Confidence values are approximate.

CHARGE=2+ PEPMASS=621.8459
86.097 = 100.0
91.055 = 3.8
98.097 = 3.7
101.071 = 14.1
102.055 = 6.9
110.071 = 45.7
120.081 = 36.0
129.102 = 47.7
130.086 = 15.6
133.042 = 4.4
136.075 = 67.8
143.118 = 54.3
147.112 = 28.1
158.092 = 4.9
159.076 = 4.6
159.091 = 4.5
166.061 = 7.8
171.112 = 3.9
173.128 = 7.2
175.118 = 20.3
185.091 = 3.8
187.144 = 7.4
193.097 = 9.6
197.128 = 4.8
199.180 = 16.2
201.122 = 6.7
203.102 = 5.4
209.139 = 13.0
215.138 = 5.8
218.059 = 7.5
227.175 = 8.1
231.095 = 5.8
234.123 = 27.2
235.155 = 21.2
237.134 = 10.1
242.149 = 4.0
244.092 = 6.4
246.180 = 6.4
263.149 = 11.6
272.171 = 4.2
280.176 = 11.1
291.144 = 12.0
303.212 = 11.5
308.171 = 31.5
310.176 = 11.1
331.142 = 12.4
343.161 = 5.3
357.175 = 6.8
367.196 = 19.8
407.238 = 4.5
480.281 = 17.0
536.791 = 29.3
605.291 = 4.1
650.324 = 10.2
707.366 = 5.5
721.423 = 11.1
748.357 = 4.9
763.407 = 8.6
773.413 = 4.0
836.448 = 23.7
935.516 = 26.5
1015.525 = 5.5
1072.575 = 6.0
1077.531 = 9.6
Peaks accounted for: 86.097 is Imm-L/I, 110.071 is Imm-H, 129.102 is y1-H2O, 130.086 is y1-NH3, 136.075 is Imm-Y, 143.118 is a1, 147.112 is y1, 171.112 is b1, 199.180 is int IL-CO, 209.139 is int HV-CO, 227.175 is int IL, 237.134 is int HV, 242.149 is int GAI, 244.092 is int DGA, 280.176 is a2, 308.171 is b2, 310.176 is y2, 343.161 is int VDGA, 357.175 is int DGAI, 367.196 is y3, 407.238 is b3, 480.281 is y4, 536.791 is y10(2+), 650.324 is b6, 721.423 is y7, 763.407 is b7, 836.448 is y8, 935.516 is y9, 1072.575 is y10
Peptide: (cam)-LHVDGAILGYK
Match confidence: 85%
Modified residues: carbamidomethylation on the N-terminus; Chemical formula: C57H91N15O16; Calculated monoisotopic mass: 1241.6768 Da; Explained intensity: 67%; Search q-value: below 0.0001; Organism: Phaeodactylum tricornutum; Order not fixed by the main ion series: G5-A6

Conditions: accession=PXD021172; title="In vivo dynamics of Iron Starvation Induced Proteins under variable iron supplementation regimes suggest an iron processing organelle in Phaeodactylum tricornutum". The sample material stems from Phaeodactylum tricornutum. Conditions of this sample: material: cells. Enzyme: trypsin. The data come from Q Exactive Plus.